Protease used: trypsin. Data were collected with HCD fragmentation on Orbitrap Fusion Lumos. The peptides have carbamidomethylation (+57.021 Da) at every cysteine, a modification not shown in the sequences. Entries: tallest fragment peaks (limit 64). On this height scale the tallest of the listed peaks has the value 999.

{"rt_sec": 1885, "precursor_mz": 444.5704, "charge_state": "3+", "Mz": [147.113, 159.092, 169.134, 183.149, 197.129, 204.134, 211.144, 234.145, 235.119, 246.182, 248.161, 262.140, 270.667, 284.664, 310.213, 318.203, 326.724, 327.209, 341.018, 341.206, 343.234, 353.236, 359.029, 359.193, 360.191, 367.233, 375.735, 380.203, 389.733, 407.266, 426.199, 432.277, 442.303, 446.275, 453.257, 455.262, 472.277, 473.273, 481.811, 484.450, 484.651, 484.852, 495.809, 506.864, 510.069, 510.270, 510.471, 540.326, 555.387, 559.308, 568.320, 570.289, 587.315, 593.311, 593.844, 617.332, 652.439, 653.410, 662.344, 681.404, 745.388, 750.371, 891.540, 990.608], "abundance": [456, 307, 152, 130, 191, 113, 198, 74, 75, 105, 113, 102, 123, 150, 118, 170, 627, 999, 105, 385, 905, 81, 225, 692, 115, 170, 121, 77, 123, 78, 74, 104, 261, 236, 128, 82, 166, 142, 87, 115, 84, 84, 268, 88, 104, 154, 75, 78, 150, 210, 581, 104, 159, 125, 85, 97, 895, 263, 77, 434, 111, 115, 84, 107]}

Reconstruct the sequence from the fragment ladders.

A neutral mass of 1330.689 Da follows from the precursor at m/z 444.5704 with charge 3+.

Here is the y series, read from the C-terminus and starting from water plus a proton (19.018):
y1 147.113: +128.095 = K
y2 262.140: +115.027 = D
y3 359.193: +97.053 = P
y4 472.277: +113.084 = L/I
y5 559.308: +87.031 = S
y6 745.388: +186.080 = W
The whole peptide (MH+) lies 586.31 above the last y ion, matching a gap, not read here

b ladder as read from the N-terminus, with a proton (1.007) as the base:
b(n) 360.191: +359.184 = a gap, not read here
b(n) 473.273: +113.082 = L/I
b(n) 587.315: +114.042 = N

These steps get as far as <359.184>LNWSLPDK, leaving the gaps open. Read L as L or I.

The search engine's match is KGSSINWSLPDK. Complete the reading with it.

- KGSS: calculated 359.180, observed 359.184
Total: 1330.688 Da calculated, 1330.689 Da from the precursor.

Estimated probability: 0.99
Fragment assignments: 147.113 y1 | 159.092 immonium W | 262.140 y2 | 359.193 y3 | 360.191 b4 | 455.262 b5-18 | 472.277 y4 | 473.273 b5 | 559.308 y5 | 570.289 b6-17 | 587.315 b6 | 745.388 y6
Likely interfering peptide: RKGPELPLVPVK (3+), giving 246.182 y2 | 343.234 y3 | 442.303 y4 | 555.387 y5 | 568.320 b5 | 652.439 y6 | 681.404 b6 | 891.540 b8 | 990.608 b9